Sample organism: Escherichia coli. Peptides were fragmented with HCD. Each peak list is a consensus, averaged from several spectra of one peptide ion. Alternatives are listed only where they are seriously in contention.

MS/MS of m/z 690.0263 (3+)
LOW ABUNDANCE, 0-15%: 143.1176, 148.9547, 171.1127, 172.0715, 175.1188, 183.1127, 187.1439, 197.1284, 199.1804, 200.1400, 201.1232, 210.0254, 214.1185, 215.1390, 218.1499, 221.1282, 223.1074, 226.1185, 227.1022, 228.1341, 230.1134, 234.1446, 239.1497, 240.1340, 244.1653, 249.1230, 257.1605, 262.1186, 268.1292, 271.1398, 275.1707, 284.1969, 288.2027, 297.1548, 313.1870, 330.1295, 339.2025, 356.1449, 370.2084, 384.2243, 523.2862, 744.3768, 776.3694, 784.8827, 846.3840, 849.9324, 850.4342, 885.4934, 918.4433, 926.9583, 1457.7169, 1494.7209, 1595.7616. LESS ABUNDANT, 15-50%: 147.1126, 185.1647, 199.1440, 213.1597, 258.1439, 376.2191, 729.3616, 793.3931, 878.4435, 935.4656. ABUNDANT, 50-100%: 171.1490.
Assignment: VVNGLQGVLRGEC[+57.0215]YFTQK
Confidence: confident
Modifications: carbamidomethylation on C13 | Molecular formula: C91H146N26O27S | Cleavages seen: 10 of 17 | Source protein: CsgBAC operon transcriptional regulatory protein (csgD, P52106) | Position in protein: 117-134
Ions assigned: 171.1490: a2, 935.4656: y16²⁺, 199.1440: b2, 376.2191: y3, 147.1126: y1, 258.1439: y2-NH3, 185.1647: VL-CO internal, 729.3616: y12²⁺, 793.3931: y13²⁺, 213.1597: VL internal, 878.4435: y15²⁺, 221.1282: FT-CO internal, 257.1605: y2-H2O, 275.1707: y2, 926.9583: y16-NH3²⁺, 172.0715: NG internal, 784.8827: y13-NH3²⁺, 230.1134: TQ internal, 850.4342: y14²⁺ isotope, 249.1230: FT internal, 523.2862: y4, 271.1398: VNG internal, 171.1127: GL internal, 849.9324: y14²⁺, 143.1176: GL-CO internal, 370.2084: b4, 846.3840: y6, 1457.7169: y12, 384.2243: VNGL internal, 313.1870: b3, 214.1185: VN internal